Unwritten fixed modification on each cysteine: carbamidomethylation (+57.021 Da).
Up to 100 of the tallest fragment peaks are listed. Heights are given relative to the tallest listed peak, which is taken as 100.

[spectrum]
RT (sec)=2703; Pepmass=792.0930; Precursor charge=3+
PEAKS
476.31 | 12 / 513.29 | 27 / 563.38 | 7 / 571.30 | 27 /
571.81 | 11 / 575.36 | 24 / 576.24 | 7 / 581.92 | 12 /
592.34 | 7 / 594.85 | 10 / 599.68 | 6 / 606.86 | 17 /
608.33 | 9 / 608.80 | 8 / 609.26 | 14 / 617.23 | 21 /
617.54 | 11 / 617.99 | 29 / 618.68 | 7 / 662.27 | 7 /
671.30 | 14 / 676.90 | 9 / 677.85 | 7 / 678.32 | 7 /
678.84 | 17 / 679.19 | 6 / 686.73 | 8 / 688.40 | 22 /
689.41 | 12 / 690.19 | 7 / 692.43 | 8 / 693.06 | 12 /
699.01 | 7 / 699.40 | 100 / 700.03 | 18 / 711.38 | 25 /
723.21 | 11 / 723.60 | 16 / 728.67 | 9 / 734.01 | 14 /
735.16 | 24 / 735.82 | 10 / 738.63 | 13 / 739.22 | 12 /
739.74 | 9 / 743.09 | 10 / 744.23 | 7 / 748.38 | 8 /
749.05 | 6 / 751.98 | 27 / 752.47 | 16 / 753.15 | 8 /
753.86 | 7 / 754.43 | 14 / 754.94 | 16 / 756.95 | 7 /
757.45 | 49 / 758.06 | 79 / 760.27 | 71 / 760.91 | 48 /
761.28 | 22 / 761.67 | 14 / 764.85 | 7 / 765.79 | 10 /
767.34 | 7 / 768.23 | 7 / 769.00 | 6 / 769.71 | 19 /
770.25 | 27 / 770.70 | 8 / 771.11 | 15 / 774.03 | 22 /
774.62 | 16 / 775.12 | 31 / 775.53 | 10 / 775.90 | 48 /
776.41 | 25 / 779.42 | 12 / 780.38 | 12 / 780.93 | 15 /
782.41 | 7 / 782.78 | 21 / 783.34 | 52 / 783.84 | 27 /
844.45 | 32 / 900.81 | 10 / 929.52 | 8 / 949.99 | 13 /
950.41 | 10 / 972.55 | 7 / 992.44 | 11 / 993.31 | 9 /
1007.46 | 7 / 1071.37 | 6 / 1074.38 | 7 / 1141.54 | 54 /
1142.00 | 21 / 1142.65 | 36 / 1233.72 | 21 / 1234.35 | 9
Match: KLKEENGLSYAPDQILVSNGAK
Confidence: strong
Molecular formula: C104H172N28O35
Calculated mass: 2373.2540 Da
Mass error: +1.3 ppm
Observed mass: 2373.257 Da
Order not fixed by the main ion series: K1-Y10, P12-D13, Q14-L16, S18-K22
Peak annotations: y_5 (476.31), y_11^2 (571.30), y_6 (575.36), y_6 13C (576.24), b_10^2 (581.92), y_12^2 (606.86), b_11^2 (617.23), y_7 or y_13^2 (688.40), b_7-NH3 (782.41), b_16^2 (900.81), y_9 (929.52), b_17^2 (949.99), y_11 (1141.54), b_11 (1233.72)

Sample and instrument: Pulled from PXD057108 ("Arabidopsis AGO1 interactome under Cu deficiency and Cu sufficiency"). Origin (species): Arabidopsis thaliana. Seedlings grown 12 days on Cu-sufficient or Cu-deficient plates; TST-AGO1 complexes purified on Strep-Tactin XT; short SDS-PAGE, in-gel trypsin digestion, C18 desalting; nanoLC C18 60 min gradient, Orbitrap Fusion positive DDA Top50 with CID ion-trap MS/MS. Recorded for this sample: strain: Col-0; material: seedlings; time: 12 days growth; extract: Strep-Tactin affinity purification of TST-AGO1 complexes. Peptides were generated by digestion with trypsin. These are CID spectra acquired on Orbitrap Fusion. MS2 resolution: low (0.5 m/z tolerance).